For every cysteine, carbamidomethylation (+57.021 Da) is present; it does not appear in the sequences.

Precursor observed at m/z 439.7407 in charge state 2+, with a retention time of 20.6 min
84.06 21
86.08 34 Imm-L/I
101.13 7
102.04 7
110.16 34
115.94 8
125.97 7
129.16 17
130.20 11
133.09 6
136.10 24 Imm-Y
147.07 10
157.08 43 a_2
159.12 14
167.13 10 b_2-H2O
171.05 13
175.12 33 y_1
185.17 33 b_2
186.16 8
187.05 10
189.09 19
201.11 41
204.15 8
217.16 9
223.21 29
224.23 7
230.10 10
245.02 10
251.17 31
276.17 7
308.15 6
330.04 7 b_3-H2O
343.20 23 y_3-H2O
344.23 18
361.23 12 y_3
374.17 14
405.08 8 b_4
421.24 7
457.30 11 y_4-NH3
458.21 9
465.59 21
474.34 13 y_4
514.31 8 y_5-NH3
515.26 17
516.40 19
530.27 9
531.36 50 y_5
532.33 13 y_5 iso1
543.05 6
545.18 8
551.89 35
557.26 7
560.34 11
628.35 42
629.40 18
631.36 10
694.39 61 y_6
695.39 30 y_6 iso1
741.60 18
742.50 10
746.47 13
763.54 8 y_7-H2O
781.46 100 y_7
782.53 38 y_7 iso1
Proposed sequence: PSYGLVSR
Certainty: firm
Modified residues: none; Elemental formula: C39H63N11O12; Calculated mass: 877.4658 Da; Error: +1.2 ppm; Matched intensity: 46%; Bond coverage: 6 of 7; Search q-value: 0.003; Source protein: Glutamyl-tRNA(Gln) amidotransferase subunit A, mitochondrial (QRSL1, Q9H0R6); Protein positions: 210-217; Species: Homo sapiens; Neutral mass: 877.467 Da

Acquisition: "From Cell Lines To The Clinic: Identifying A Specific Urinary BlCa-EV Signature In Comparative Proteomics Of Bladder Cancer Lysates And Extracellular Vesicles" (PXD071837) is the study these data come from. The sample under study is from Homo sapiens. Proteolysis: trypsin. Measured on Orbitrap Eclipse (HCD). Low-resolution MS/MS; allow 0.5 m/z on fragment masses.